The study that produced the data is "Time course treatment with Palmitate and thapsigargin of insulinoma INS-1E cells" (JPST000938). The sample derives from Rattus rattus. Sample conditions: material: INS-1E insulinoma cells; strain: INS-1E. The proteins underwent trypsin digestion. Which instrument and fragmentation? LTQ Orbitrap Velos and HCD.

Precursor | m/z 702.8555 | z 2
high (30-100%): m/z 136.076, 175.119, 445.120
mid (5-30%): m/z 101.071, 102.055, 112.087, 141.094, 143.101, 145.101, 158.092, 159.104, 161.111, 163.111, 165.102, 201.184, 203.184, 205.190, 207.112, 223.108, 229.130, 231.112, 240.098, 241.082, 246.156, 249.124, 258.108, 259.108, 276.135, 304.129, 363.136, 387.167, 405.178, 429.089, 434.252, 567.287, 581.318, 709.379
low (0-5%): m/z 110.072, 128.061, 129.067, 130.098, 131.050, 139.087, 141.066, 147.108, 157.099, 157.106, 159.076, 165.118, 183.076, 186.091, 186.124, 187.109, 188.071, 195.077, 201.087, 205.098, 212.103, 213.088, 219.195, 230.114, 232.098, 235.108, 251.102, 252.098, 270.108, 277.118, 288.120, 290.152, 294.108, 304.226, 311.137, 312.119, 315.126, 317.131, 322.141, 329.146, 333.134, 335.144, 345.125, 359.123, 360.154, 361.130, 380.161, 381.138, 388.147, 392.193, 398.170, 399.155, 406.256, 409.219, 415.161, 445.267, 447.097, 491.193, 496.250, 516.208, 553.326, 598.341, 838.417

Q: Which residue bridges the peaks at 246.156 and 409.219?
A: Delta = 163.063; match: tyrosine (Y) (residue mass 163.063).

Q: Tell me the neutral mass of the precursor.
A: (m/z − 1.00728) × 2 = 1403.696 Da.

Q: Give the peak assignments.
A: 101.071: immonium Q, 102.055: immonium E, 112.087: immonium R-NH3, 136.076: immonium Y, 157.106: y1-H2O, 158.092: y1-NH3, 175.119: y1, 229.130: y2-NH3, 246.156: y2, 270.108: internal EAS-H2O, 288.120: internal EAS, 304.129: internal ASY-H2O, 311.137: internal QEA-H2O, 322.141: internal ASY, 329.146: internal QEA, 387.167: internal FQE-H2O, 392.193: y3-NH3, 405.178: internal FQE, 406.256: a1, 409.219: y3, 434.252: b1, 496.250: y4, 553.326: a2, 567.287: y5, 581.318: b2, 709.379: b3, 838.417: b4

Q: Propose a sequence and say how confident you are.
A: [iTRAQ8plex]-EFQEASYAR (confidence 0.99)

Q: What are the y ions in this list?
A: y1, y2, y3, y4 and y5.